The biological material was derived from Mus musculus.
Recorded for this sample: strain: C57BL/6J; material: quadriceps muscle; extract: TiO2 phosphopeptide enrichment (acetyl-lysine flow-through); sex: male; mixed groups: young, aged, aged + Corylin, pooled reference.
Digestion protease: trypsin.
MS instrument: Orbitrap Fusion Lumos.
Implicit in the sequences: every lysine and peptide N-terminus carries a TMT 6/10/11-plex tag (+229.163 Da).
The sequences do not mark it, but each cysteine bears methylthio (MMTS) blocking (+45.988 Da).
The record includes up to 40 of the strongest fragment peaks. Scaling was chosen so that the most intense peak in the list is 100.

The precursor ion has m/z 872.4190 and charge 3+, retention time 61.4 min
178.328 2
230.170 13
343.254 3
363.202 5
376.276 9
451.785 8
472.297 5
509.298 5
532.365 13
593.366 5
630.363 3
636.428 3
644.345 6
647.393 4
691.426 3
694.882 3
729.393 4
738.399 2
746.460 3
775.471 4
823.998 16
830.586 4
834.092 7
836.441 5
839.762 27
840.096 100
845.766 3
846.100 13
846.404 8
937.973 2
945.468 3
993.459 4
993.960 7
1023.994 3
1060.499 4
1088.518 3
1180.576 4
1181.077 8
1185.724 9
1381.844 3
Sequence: LEGDSDVDS[+79.9663]ELEDRVDGVK (99%)
Elemental formula: C100[13C]8H178N25[15N]2O45P; Precursor error: -2.5 ppm; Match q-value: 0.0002; Taxon: Mus musculus; Neutral mass: 2614.235 Da; Order not fixed by the main ion series: G3-D4, S5-D6, L11-E12, G17-V18
Peak labels:
- 376.276: y1
- 532.365: y3
- 647.393: y4
- 746.460: y5
- 451.785: y6²⁺
- 509.298: y7²⁺
- 630.363: y9²⁺
- 694.882: y10²⁺
- 343.254: b1
- 472.297: b2
- 644.345: b4
- 846.404: b6
- 945.468: b7
- 1060.499: b8
- 729.393: y11-H3PO4²⁺
- 836.441: y13-H3PO4²⁺
- 993.459: b16-H3PO4²⁺
- 839.762: parent-H3PO4³⁺
- 230.170: tag ion
- 993.960: b16-H3PO4²⁺ iso1